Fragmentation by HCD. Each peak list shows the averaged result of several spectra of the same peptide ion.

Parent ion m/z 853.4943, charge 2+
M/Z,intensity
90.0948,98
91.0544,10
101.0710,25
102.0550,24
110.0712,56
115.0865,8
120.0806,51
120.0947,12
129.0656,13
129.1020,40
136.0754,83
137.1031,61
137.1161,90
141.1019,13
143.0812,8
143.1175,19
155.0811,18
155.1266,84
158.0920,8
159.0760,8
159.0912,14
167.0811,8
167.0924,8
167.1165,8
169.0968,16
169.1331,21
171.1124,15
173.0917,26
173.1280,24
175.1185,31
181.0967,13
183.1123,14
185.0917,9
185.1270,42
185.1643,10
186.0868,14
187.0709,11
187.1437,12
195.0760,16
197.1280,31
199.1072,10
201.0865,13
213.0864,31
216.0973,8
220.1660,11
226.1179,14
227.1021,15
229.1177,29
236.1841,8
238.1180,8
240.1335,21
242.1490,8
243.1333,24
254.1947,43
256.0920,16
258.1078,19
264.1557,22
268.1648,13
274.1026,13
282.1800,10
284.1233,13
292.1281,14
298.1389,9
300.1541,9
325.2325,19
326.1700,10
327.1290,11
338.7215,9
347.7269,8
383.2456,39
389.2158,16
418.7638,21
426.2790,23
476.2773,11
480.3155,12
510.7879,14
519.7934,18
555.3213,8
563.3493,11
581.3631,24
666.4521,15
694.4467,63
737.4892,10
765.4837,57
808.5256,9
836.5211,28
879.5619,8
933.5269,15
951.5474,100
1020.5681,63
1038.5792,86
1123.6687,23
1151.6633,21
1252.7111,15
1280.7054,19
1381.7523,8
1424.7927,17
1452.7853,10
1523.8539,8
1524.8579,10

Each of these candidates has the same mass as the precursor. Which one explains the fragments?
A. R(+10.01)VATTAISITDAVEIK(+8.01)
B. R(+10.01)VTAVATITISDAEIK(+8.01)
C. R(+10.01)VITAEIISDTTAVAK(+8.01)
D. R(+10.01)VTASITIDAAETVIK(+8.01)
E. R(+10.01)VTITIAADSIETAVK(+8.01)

Answer: E (R(+10.01)VTITIAADSIETAVK(+8.01)).

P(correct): 99%
Fragment matches:
- 951.5474: b9
- 137.1161: y1-H2O
- 1038.5792: b10
- 155.1266: y1
- 694.4467: b6
- 1020.5681: b10-H2O
- 765.4837: b7
- 254.1947: y2
- 836.5211: b8
- 581.3631: b5
- 102.0550: imm. E
- 426.2790: y4
- 1123.6687: a11
- 1151.6633: b11
- 418.7638: b8++
- 1280.7054: b12
- 258.1078: internal-AAD
- 325.2325: y3
- 519.7934: b10++
- 1424.7927: a14
- 256.0920: internal-ADS-H2O
- 1252.7111: a12
- 666.4521: a6
- 510.7879: b10-H2O++
- 274.1026: internal-ADS
- 480.3155: b4
- 476.2773: b9++
- 563.3493: b5-H2O
- 1452.7853: b14
- 737.4892: a7
- 808.5256: a8
- 1381.7523: b13
- 236.1841: y2-H2O
- 555.3213: y5